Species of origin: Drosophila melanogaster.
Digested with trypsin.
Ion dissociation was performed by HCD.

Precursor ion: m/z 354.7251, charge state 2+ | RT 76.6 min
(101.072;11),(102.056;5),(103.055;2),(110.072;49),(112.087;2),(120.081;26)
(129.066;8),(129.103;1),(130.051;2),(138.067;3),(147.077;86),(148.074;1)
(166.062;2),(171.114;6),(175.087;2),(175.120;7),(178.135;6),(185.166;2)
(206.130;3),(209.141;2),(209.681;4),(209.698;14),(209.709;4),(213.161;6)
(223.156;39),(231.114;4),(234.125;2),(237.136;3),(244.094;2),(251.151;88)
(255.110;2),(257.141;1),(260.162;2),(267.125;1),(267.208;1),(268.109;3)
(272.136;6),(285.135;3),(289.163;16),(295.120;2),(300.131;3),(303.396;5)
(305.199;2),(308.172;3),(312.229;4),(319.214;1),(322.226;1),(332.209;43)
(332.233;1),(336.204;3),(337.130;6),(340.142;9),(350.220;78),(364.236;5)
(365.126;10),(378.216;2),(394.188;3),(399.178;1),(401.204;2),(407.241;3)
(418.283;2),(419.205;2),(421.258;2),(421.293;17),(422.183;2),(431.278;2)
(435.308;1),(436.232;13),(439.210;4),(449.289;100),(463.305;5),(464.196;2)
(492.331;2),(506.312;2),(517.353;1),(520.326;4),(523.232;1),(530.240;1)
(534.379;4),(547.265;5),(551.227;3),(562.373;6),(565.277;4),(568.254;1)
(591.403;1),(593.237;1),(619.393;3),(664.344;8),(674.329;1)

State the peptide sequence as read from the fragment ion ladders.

The precursor appears at m/z 354.7251 with charge 2+; its neutral mass is 707.436 Da.

b ladder as read from the N-terminus, with a proton (1.007) as the base:
b2 251.151: +250.144 = tentatively H + L/I, order unknown
b3 350.220: +99.069 = V
b4 449.289: +99.069 = V
b5 562.373: +113.084 = L/I
b6 619.393: +57.020 = G
Beyond the last b ion, up to the whole peptide (MH+, less water): 71.04 = A

Partial sequence: <250.144>VVLGA. L is written for L/I.

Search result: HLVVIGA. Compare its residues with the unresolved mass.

HL accounts for the 250.144 gap (calc. 250.143).
Calculated mass 707.433 Da; observed 707.436 Da.

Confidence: 90%
Ions assigned: 110.072 (immonium H) | 129.066 (y2-H2O) | 147.077 (y2) | 171.114 (int IG) | 185.166 (int LV-CO) | 213.161 (int LV) | 223.156 (a2) | 251.151 (b2) | 260.162 (y3) | 312.229 (int LVV) | 322.226 (a3) | 332.209 (b3-H2O) | 350.220 (b3) | 421.293 (a4) | 431.278 (b4-H2O) | 449.289 (b4) | 534.379 (a5) | 562.373 (b5) | 591.403 (a6) | 619.393 (b6)